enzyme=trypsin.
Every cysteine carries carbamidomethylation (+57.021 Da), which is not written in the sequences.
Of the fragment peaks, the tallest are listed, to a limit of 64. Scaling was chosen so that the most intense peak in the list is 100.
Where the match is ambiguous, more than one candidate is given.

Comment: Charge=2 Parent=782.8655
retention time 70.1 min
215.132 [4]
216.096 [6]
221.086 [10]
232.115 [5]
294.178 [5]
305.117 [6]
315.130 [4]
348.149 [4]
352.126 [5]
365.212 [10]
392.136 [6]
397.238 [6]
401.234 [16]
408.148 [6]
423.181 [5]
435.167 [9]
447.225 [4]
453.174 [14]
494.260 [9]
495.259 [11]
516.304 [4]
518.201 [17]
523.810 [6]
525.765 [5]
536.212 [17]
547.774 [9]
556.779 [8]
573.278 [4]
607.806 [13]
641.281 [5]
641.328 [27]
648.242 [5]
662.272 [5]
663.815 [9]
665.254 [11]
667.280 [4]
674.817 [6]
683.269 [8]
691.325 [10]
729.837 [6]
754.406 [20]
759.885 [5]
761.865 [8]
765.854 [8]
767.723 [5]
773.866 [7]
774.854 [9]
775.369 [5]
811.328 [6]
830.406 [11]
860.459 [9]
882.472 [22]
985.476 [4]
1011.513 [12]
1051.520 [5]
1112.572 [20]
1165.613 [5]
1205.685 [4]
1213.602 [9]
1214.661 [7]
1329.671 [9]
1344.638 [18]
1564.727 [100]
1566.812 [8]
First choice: YGMTTEQIFEAFK (99%)
Elemental formula: C72H105N15O22S
Calculated monoisotopic mass: 1563.7279 Da
Precursor error: -7.3 ppm
Intensity explained: 55%
Residues whose order the peaks leave open: Y1-G2, F12-K13
Peak identities:
294.178	y2
352.126	b3
365.212	y3
435.167	b4-H2O
453.174	b4
494.260	y4
536.212	b5-H2O
547.774	y9-H2O²⁺
556.779	y9²⁺
641.328	y5
663.815	y11-H2O²⁺
665.254	b6-H2O
683.269	b6
754.406	y6
773.866	prec-H2O²⁺
811.328	b7
882.472	y7
1011.513	y8
1112.572	y9
1213.602	y10
1344.638	y11
1564.727	prec